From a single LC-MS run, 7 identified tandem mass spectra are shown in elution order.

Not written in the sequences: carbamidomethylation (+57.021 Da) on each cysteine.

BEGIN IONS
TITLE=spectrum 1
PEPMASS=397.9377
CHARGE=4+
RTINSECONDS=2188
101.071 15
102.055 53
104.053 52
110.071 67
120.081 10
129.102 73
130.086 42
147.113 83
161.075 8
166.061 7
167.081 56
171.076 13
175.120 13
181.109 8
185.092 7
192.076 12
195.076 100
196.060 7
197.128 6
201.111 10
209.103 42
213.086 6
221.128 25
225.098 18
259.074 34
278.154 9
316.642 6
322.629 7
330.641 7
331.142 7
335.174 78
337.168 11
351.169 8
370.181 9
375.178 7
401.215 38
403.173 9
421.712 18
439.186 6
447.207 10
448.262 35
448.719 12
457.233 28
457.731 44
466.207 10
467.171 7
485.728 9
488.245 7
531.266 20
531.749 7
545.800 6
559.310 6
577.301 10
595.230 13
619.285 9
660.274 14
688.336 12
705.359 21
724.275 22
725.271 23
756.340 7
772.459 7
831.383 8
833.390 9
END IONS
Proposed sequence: SHVDGSLHHMSPER (very strong)
Modifications: none; Monoisotopic mass: 1587.7212 Da
Assigned peaks:
175.120 y1 +R
401.215 y3 +PE
201.111 y3(2+)
488.245 y4 +S
619.285 y5 +M
756.340 y6 +H
447.207 y7(2+) +H
225.098 b2 +SH
833.390 b8
485.728 b9(2+) +H
102.055 Imm-E
104.053 Imm-M
110.071 Imm-H
Apparently also in the isolation window: EM[Oxidation]AHQELGMK (3+), giving y1 147.113, y2 278.154, y3 335.174, y4 448.262, y5 577.301, y6 705.359

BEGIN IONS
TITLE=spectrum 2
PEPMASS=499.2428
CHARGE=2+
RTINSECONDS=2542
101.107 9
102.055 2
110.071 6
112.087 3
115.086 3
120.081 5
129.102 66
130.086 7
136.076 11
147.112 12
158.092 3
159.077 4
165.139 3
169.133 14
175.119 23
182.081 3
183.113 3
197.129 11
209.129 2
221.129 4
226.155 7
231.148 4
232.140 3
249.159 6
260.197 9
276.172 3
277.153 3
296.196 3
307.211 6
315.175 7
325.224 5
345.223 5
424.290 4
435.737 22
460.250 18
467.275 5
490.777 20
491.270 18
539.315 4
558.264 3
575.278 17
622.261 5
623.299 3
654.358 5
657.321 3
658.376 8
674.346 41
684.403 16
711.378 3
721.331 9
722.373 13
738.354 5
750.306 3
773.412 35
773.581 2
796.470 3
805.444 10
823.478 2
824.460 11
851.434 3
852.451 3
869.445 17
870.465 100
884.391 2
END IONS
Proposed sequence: IYVM[Oxidation]NEGR (strong)
Modifications: oxidation on M4; Monoisotopic mass: 996.4699 Da
Assigned peaks:
175.119 y1 +R
232.140 y2 +G
622.261 y5 +M[Oxidation]NE
721.331 y6 +V
884.391 y7 +Y
277.153 b2 +IY
158.092 y1-NH3
558.264 y5-CH4SO
249.159 a2
102.055 Imm-E
112.087 Imm-R-NH3
136.076 Imm-Y

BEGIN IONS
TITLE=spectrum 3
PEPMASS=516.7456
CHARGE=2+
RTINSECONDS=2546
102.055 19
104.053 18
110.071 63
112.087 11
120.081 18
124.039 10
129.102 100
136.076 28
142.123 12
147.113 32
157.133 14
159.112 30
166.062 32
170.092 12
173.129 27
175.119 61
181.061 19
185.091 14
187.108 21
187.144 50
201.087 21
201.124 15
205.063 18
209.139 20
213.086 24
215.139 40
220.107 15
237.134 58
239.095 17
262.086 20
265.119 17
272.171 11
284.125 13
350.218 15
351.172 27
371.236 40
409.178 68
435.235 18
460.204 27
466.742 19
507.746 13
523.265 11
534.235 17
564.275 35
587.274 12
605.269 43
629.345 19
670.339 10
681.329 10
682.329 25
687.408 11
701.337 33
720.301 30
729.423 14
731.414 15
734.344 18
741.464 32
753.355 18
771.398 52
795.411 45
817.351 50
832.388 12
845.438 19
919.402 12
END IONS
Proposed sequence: LSMHEYPR (strong)
Modifications: none; Monoisotopic mass: 1031.4859 Da
Assigned peaks:
175.119 y1 +R
272.171 y2 +P
435.235 y3 +Y
564.275 y4 +E
701.337 y5 +H
351.172 y5(2+)
832.388 y6 +M
919.402 y7 +S
460.204 y7(2+)
201.124 b2 +LS
173.129 a2
507.746 parent-H2O(2+)
102.055 Imm-E
104.053 Imm-M
110.071 Imm-H
112.087 Imm-R-NH3
136.076 Imm-Y

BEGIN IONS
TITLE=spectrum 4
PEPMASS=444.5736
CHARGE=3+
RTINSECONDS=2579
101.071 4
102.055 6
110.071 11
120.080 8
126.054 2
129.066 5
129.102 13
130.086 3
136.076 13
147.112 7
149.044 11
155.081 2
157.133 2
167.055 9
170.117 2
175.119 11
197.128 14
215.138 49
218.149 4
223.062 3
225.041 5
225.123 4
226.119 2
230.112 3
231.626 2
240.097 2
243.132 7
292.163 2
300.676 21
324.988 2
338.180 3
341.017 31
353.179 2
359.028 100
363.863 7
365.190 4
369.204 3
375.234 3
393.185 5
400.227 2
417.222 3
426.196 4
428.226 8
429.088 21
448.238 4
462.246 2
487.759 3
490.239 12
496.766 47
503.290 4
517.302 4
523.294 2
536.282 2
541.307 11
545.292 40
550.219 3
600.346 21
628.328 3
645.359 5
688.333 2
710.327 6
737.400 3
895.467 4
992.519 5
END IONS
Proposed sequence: EIPPGTHPQVTR (very strong)
Modifications: none; Monoisotopic mass: 1330.6993 Da
Assigned peaks:
175.119 y1 +R
375.234 y3 +VT
503.290 y4 +Q
600.346 y5 +P
300.676 y5(2+)
737.400 y6 +H
369.204 y6(2+)
895.467 y8 +GT
448.238 y8(2+)
992.519 y9 +P
496.766 y9(2+)
545.292 y10(2+) +P
363.863 y10(3+)
243.132 b2 +EI
292.163 y5-NH3(2+)
487.759 y9-H2O(2+)
536.282 y10-H2O(2+)
225.123 b2-H2O
102.055 a1
215.138 a2
155.081 int(PG)
226.119 int(PQ)
353.179 int(PPGT)
393.185 int(PGTH)
462.246 int(HPQV)
490.239 int(PPGTH)
101.071 Imm-Q
110.071 Imm-H

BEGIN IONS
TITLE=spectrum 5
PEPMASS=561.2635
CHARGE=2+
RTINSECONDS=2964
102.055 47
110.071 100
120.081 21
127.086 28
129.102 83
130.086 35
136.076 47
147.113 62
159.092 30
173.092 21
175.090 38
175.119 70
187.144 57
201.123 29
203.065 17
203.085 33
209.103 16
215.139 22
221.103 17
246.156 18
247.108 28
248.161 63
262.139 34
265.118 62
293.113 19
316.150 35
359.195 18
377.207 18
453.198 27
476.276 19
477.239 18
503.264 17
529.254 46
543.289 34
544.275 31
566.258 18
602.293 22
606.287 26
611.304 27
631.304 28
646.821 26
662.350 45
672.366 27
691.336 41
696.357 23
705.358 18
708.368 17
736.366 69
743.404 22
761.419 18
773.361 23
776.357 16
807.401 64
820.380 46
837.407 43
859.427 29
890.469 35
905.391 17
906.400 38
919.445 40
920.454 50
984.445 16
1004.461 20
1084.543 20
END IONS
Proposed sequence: AMVDVESGSAR (strong)
Modifications: none; Monoisotopic mass: 1120.5183 Da; Taxon: Rhizobium johnstonii
Assigned peaks:
175.119 y1 +R
246.156 y2 +A
477.239 y5 +SGS
606.287 y6 +E
705.358 y7 +V
820.380 y8 +D
919.445 y9 +V
203.085 b2 +AM
175.090 a2
102.055 Imm-E

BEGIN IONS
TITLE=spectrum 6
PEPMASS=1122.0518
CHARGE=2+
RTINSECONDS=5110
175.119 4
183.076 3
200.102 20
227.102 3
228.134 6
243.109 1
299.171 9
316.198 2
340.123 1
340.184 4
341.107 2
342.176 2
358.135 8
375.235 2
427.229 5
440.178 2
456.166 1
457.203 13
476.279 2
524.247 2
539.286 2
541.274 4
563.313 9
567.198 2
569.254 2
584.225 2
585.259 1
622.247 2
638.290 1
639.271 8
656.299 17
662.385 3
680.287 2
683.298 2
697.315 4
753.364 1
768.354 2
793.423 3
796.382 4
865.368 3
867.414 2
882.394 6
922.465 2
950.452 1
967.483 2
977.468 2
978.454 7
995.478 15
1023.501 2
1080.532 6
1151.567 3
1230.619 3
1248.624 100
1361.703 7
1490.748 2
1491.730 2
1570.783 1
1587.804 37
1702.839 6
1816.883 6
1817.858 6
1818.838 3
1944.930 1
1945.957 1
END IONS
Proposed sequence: AQVQNDPEIPAGTEMVSTTVR (very strong)
Modifications: none; Monoisotopic mass: 2242.0900 Da
Assigned peaks:
175.119 y1 +R
375.235 y3 +TV
476.279 y4 +T
563.313 y5 +S
662.385 y6 +V
793.423 y7 +M
922.465 y8 +E
1080.532 y10 +GT
1151.567 y11 +A
1248.624 y12 +P
1361.703 y13 +I
1490.748 y14 +E
1587.804 y15 +P
1702.839 y16 +D
1816.883 y17 +N
1944.930 y18 +Q
200.102 b2 +AQ
299.171 b3 +V
427.229 b4 +Q
541.274 b5 +N
656.299 b6 +D
882.394 b8 +PE
995.478 b9 +I
1230.619 y12-H2O
1570.783 y15-NH3
183.076 b2-NH3
524.247 b5-NH3
638.290 b6-H2O
639.271 b6-NH3
865.368 b8-NH3
977.468 b9-H2O
978.454 b9-NH3
967.483 a9
227.102 int(PE)
228.134 int(QV)
243.109 int(QN)
340.184 int(PEI)
342.176 int(VQN)
358.135 int(QND)
457.203 int(VQND)

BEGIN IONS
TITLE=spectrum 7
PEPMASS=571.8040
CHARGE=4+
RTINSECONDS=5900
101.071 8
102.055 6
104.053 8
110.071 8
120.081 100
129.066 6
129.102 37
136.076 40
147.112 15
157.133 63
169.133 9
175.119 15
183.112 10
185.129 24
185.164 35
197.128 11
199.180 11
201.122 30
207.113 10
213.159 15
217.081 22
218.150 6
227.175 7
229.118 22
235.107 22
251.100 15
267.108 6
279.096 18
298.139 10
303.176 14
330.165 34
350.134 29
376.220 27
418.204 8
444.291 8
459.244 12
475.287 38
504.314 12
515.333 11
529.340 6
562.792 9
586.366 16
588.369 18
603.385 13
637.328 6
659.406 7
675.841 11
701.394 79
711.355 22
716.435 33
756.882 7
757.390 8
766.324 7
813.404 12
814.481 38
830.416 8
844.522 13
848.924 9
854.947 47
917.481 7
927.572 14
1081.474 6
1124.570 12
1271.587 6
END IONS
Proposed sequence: KVLSDMAIHEPEAFGALVSAAK (strong)
Modifications: none; Monoisotopic mass: 2283.1933 Da
Assigned peaks:
147.112 y1 +K
218.150 y2 +A
376.220 y4 +SA
475.287 y5 +V
588.369 y6 +L
659.406 y7 +A
716.435 y8 +G
1124.570 b10
562.792 b10(2+)
675.841 b12(2+) +PE
711.355 b13(2+) +A
813.404 b15(2+) +FG
848.924 b16(2+) +A
129.102 y1-H2O
201.122 y2-NH3
298.139 int(PEA)
102.055 Imm-E
104.053 Imm-M
110.071 Imm-H
120.081 Imm-F
Apparently also in the isolation window: TDLIDAAGLVR (2+), giving y1 175.119, b2 217.081, b3 330.165, y4 444.291, y5 515.333, y6 586.366, y7 701.394, y8 814.481

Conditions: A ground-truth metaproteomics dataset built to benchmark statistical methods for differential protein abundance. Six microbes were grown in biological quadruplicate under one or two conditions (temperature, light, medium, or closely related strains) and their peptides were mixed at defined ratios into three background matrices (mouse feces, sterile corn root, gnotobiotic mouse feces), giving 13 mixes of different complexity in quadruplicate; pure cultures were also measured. The digesting enzyme was trypsin. These are HCD spectra acquired on Orbitrap Exploris 480.